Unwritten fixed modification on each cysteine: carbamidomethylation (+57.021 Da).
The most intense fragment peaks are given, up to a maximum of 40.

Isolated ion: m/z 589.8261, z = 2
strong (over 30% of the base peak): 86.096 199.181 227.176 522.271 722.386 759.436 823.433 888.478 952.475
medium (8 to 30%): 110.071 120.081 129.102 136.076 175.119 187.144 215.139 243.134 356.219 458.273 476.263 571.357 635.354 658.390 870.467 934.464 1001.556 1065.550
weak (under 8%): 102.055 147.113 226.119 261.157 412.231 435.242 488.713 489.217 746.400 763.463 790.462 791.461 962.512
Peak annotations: 175.119 y1, 435.242 y3, 522.271 y4, 635.354 y5, 722.386 y6, 823.433 y7, 952.475 y8, 227.176 b2, 356.219 b3, 458.273 y4-64, 571.357 y5-64, 658.390 y6-64, 759.436 y7-64, 888.478 y8-64, 934.464 y8-18, 1001.556 y9-64, 199.181 a2, 215.139 internal LE-28, 243.134 internal LE, 86.096 L/I immonium, 102.055 E immonium
Putative IDs:
1. LLETSLSIM[Oxidation]R (0.99)
PTMs: oxidation on M9
Theoretical neutral mass: 1177.6377 Da
Precursor error: -0.0 ppm
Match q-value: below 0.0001
From protein: Kinesin heavy chain, putative (TGME49_273560, A0A125YU28)
Residues: 1071-1080
Protein's organism: Toxoplasma gondii
Observed mass: 1177.638 Da
Order not fixed by the main ion series: I8-M9

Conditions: The sample was prepared from Toxoplasma gondii ME49. Experimental condition: strain: ME49; extract: in-gel tryptic digest. Proteins were proteolysed with trypsin. These spectra were measured on Orbitrap Eclipse.